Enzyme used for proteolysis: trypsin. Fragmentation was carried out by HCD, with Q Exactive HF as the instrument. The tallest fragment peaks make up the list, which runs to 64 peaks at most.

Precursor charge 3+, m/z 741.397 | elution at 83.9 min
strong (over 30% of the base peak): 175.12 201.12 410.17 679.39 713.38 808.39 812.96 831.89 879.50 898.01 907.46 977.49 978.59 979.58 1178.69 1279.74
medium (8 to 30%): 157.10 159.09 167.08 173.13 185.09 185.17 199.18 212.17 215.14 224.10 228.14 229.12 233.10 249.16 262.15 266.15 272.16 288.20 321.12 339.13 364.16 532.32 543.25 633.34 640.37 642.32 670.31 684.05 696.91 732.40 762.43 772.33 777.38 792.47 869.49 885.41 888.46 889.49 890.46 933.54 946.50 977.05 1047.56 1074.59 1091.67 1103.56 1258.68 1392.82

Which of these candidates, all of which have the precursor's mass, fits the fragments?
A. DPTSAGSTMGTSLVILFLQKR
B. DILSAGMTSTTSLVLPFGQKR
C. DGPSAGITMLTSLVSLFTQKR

C, sequence DGPSAGITMLTSLVSLFTQKR. Matched b and y ions by option: 1 for A, 2 for B and 18 for C.

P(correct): 0.99
Matched peaks:
* 175.12 = y1+
* 532.32 = y4+
* 679.39 = y5+
* 792.47 = y6+
* 879.50 = y7+
* 978.59 = y8+
* 1091.67 = y9+
* 1178.69 = y10+
* 1279.74 = y11+
* 640.37 = y11++
* 1392.82 = y12+
* 696.91 = y12++
* 762.43 = y13++
* 812.96 = y14++
* 869.49 = y15++
* 898.01 = y16++
* 933.54 = y17++
* 977.05 = y18++
* 684.05 = y19+++
* 889.49 = y16-NH3++
* 339.13 = b4-H2O+
* 410.17 = b5-H2O+
* 157.10 = int(PS-CO)
* 167.08 = int(PS-H2O)
* 173.13 = int(SL-CO)
* 185.09 = int(PS)
* 201.12 = int(SL)
* 215.14 = int(IT)
* 233.10 = int(TM)
* 272.16 = int(GIT)